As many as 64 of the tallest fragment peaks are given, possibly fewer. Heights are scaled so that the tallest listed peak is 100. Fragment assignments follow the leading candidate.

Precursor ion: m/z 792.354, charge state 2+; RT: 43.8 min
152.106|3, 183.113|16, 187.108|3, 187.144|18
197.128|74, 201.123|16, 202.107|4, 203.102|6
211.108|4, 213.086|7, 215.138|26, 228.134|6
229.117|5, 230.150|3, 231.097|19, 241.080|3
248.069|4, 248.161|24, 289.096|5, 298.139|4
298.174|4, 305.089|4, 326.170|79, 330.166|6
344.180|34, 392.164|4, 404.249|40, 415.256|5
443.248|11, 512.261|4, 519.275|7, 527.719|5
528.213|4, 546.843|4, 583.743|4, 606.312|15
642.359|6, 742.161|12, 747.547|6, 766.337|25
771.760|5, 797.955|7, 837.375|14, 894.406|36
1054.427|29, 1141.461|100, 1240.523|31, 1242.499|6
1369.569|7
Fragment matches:
- 248.161: y2
- 404.249: y4
- 519.275: y5
- 606.312: y6
- 766.337: y7
- 837.375: y8
- 894.406: y9
- 1054.427: y10
- 527.719: y10^2
- 1141.461: y11
- 1240.523: y12
- 1369.569: y13
- 215.138: b2
- 344.180: b3
- 443.248: b4
- 230.150: y2-18
- 197.128: b2-18
- 326.170: b3-18
- 187.144: a2
- 415.256: a4
- 183.113: internal VT-18
- 187.108: internal VS
- 201.123: internal VT
- 203.102: internal TE-28
- 211.108: internal EV-18
- 213.086: internal TE-18
- 229.117: internal EV
- 231.097: internal TE
- 248.069: internal SC(cam)
- 289.096: internal C(cam)GA
- 305.089: internal SC(cam)G
- 330.166: internal TEV
Sequence: LTEVSC(cam)GAC(cam)SDGVTK - near certain, 99%
Elemental formula: C62H106N18O26S2 | Explained intensity: 89% | Precursor neutral mass: 1582.693 Da | Order not fixed by the main ion series: L1-T2, G12-V13, T14-K15

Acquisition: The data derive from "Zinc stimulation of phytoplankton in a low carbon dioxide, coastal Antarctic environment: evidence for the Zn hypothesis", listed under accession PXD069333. Proteolytic enzyme: trypsin. MS/MS acquired on Orbitrap Fusion.